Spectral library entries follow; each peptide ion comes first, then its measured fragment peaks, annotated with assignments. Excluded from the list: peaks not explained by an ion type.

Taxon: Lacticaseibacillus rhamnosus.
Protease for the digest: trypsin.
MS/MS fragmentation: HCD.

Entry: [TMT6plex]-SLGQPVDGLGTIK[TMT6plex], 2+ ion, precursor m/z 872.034
230.171 92 cleaved tag
317.203 40 b1
376.276 71 y1
402.292 13 a2
430.286 33 b2
587.373 40 a4
615.366 100 b4
647.433 35 y4
811.491 18 b6
817.535 99 y6
863.009 32 p-H2O++
863.515 54 p-NH3++
926.517 96 b7
932.568 32 y7
1128.686 87 y9
1254.686 13 b11
1313.768 24 y11
Certainty: good

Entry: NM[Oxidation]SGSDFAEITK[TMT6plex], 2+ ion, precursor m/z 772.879
120.081 4 imm(F)
198.088 11 b2-CH4SO
230.170 37 cleaved tag
245.059 13 b2-NH3
262.086 68 b2
285.119 8 b3-CH4SO
332.091 4 b3-NH3
347.119 6 internal SGSD
349.117 9 b3
376.276 46 y1
389.111 5 b4-NH3
477.324 100 y2
544.202 5 b6-CH4SO
590.408 67 y3
608.197 10 b6
701.438 9 y4-H2O
719.450 79 y4
790.489 65 y5
937.557 41 y6
1052.587 27 y7
1139.617 17 y8
1196.637 27 y9
1265.665 7 y10-H2O
1283.670 44 y10
Certainty: firm

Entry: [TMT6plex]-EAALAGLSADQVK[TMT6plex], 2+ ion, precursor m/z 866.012
230.170 100 cleaved tag
359.213 40 b1
376.276 63 y1
430.249 37 b2
501.288 54 b3
603.404 71 y3
614.370 89 b4
685.408 64 b5
718.432 27 y4
857.487 38 p-NH3++
876.495 25 y6
1046.605 56 y8
1117.642 66 y9
1128.611 29 b10
Certainty: firm